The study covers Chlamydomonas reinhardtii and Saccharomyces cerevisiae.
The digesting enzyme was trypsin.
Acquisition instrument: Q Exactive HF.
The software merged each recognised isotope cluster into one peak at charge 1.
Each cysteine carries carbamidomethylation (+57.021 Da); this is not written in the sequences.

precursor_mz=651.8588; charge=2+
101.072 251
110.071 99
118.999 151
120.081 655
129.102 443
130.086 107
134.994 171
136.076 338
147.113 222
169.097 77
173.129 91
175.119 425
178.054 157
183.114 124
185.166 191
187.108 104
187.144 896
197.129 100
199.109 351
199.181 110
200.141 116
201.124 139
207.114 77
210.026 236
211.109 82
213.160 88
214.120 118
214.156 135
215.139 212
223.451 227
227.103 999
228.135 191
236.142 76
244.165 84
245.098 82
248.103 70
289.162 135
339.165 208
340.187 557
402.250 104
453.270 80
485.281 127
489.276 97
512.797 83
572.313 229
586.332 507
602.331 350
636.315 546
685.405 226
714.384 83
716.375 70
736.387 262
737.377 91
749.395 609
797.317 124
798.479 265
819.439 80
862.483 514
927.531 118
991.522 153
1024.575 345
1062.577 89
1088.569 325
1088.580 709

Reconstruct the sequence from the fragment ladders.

Taking the precursor at m/z 651.8588 with its charge of 2+, we get a neutral mass of 1301.703 Da.

y fragments, read from the C-terminus, starting with one water and one proton (19.018):
y1 175.119: +156.101 = R
y? 289.162: +114.043 = possibly N, or G + G
y? 402.250: +113.088 = L/I
y? 636.315: +234.065 = a gap (could be M(+15.99) + S, in either order)
y? 749.395: +113.080 = L/I
y? 862.483: +113.088 = L/I
y? 991.522: +129.039 = E
y? 1088.580: +97.058 = P
Gap between the last y ion and the whole peptide (MH+): 214.13 = a gap (could be L/I + T, in either order)

Result: {214.13}PELL{234.065}L{114.043}R, incomplete where a mass is shown. Leu and Ile weigh the same, so both are written L.

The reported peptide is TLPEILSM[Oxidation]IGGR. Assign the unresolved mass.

TL accounts for the 214.13 gap (calc. 214.132).
SM[Oxidation] accounts for the 234.065 gap (calc. 234.067).
GG accounts for the 114.043 gap (calc. 114.043).
Peptide mass: 1301.701 Da (calculated).

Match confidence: 0.99
Matched peaks:
m/z 175.119: y1 +R
m/z 289.162: y3 +GG
m/z 402.250: y4 +I
m/z 636.315: y6 +SM[Oxidation]
m/z 749.395: y7 +L
m/z 862.483: y8 +I
m/z 991.522: y9 +E
m/z 1088.580: y10 +P
m/z 215.139: b2 +TL
m/z 485.281: y5-CH4SO
m/z 572.313: y6-CH4SO
m/z 685.405: y7-CH4SO
m/z 798.479: y8-CH4SO
m/z 927.531: y9-CH4SO
m/z 1024.575: y10-CH4SO
m/z 197.129: b2-H2O
m/z 187.144: a2
m/z 228.135: internal-IGG
m/z 340.187: internal-LPE
m/z 453.270: internal-LPEI